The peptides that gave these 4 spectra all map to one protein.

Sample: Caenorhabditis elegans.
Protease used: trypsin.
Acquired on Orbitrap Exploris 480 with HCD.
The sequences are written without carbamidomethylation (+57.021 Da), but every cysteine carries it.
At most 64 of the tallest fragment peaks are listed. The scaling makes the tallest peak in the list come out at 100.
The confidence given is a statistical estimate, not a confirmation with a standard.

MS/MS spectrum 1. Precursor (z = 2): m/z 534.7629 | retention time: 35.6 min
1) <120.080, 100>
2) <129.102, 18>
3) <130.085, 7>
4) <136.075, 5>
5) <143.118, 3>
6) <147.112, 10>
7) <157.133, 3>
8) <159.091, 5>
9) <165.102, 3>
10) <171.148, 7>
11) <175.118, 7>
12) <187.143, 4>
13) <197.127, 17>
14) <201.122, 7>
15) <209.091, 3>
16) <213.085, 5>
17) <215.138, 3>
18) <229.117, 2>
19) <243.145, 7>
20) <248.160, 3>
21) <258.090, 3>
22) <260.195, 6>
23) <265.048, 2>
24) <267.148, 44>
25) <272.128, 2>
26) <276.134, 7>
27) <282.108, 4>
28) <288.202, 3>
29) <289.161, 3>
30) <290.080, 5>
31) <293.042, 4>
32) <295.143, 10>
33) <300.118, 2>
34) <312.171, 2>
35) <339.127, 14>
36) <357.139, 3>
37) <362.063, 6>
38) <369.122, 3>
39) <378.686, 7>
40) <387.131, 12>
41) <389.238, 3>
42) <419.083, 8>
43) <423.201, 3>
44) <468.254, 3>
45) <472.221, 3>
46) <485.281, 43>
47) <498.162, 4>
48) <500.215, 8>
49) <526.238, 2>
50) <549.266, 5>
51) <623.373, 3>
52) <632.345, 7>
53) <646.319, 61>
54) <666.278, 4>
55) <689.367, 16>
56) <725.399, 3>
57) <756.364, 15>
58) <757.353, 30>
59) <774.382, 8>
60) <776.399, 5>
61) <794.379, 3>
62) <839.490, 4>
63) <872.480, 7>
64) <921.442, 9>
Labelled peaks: 147.11 (y1) | 260.20 (y2) | 389.24 (y3) | 549.27 (y4) | 646.32 (y5) | 774.38 (y6) | 921.44 (y7) | 295.14 (b2) | 423.20 (b3) | 129.10 (y1-18) | 130.09 (y1-17) | 756.36 (y6-18) | 757.35 (y6-17) | 378.69 (y6-18^2+) | 267.15 (a2) | 258.09 (internal-PC) | 276.13 (internal-FQ) | 290.08 (internal-CE) | 369.12 (internal-PCE-18) | 387.13 (internal-PCE) | 500.22 (internal-PCEL) | 120.08 (imm(F))
Possible sequences:
1) FFQPCELK (high)

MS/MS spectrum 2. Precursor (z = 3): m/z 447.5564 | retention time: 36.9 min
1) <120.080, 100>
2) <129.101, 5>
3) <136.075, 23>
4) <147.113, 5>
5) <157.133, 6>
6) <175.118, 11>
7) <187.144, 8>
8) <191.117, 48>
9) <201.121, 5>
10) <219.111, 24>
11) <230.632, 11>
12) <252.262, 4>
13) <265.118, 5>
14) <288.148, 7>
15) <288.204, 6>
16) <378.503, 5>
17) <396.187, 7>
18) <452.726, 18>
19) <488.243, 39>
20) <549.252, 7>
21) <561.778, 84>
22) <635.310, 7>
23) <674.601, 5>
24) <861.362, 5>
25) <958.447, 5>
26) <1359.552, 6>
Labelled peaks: 175.12 (y1) | 230.63 (y3^2+) | 288.15 (y4^2+) | 396.19 (y6^2+) | 452.73 (y7^2+) | 488.24 (y8^2+) | 561.78 (y9^2+) | 635.31 (y10^2+) | 219.11 (b2) | 958.45 (y8-17) | 191.12 (a2) | 120.08 (imm(F))
Possible sequences:
1) AFFALTDDERR (high)

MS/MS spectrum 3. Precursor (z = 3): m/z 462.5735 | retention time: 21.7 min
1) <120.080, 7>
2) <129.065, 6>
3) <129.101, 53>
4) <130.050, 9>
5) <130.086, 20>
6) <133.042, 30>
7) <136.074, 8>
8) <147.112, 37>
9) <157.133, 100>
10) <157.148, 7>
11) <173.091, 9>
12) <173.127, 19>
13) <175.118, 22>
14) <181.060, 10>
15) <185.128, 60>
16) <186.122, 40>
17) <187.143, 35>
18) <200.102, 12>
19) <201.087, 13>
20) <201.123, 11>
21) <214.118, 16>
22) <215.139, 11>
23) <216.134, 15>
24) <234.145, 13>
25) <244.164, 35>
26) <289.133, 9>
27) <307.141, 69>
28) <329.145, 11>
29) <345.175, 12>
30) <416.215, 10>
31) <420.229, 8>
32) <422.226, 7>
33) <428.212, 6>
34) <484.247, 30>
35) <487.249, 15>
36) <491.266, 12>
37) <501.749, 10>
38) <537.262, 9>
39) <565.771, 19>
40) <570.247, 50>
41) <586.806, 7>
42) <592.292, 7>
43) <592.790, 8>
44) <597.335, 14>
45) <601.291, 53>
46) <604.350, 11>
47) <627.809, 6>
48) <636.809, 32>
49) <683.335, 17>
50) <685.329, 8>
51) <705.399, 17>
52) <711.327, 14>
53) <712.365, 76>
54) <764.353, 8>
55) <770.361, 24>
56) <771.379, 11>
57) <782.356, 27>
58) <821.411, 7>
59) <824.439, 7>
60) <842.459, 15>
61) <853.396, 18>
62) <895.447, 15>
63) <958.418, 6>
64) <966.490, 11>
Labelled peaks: 147.11 (y1) | 307.14 (y2) | 420.23 (y3) | 491.27 (y4) | 604.35 (y5) | 705.40 (y6) | 842.46 (y7) | 501.75 (y8^2+) | 537.26 (y9^2+) | 565.77 (y10^2+) | 601.29 (y11^2+) | 636.81 (y12^2+) | 185.13 (b2) | 782.36 (b8) | 895.45 (b9) | 966.49 (b10) | 129.10 (y1-18) | 130.09 (y1-17) | 289.13 (y2-18) | 824.44 (y7-18) | 592.29 (y11-18^2+) | 592.79 (y11-17^2+) | 627.81 (y12-18^2+) | 764.35 (b8-18) | 157.13 (a2) | 129.07 (internal-AG) | 187.14 (internal-TI-28) | 200.10 (internal-AAG) | 215.14 (internal-TI) | 133.04 (imm(C(cam)))
Possible sequences:
1) IAAGACHTIAICK (high)

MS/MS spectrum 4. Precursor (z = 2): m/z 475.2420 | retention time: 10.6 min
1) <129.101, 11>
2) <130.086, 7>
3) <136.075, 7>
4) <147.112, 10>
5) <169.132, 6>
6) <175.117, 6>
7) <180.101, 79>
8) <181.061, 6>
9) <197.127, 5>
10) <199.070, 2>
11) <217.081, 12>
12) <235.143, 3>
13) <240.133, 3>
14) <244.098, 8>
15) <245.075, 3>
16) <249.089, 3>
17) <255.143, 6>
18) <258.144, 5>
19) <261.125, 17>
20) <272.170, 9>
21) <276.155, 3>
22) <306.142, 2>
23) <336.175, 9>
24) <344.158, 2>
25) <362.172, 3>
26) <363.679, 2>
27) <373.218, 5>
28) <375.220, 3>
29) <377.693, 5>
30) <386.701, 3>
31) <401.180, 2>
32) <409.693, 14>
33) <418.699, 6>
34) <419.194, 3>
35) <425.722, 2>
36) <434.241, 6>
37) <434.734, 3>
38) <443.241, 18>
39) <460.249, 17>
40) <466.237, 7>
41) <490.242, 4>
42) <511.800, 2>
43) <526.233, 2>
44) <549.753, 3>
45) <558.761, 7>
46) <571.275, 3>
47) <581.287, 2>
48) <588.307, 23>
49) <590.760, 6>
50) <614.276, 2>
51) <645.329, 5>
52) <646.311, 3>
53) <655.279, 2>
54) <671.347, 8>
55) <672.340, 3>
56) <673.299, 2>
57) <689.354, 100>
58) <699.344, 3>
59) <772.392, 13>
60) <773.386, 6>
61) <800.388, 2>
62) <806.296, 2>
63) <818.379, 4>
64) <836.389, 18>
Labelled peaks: 175.12 (y1) | 272.17 (y2) | 373.22 (y3) | 460.25 (y4) | 588.31 (y5) | 689.35 (y6) | 836.39 (y7) | 418.70 (y7^2+) | 261.13 (b2) | 362.17 (b3) | 255.14 (y2-17) | 571.28 (y5-17) | 671.35 (y6-18) | 336.18 (y6-18^2+) | 772.39 (y7-64) | 818.38 (y7-18) | 386.70 (y7-64^2+) | 409.69 (y7-18^2+) | 197.13 (b2-64) | 344.16 (b3-18) | 443.24 (p-64^2+) | 466.24 (p-18^2+) | 249.09 (internal-M[+15.9949]T)
Possible sequences:
1) IM[+15.9949]TQSTPR (high)

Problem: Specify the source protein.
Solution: HECT domain-containing protein (herc-1, Q9BL11).

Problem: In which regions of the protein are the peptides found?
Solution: IAAGACHTIAICK (300-312), IMTQSTPR (331-338), FFQPCELK (895-902), AFFALTDDERR (939-949).

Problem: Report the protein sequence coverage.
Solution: The peptides include 40 of the 1019 residues of the protein (4%).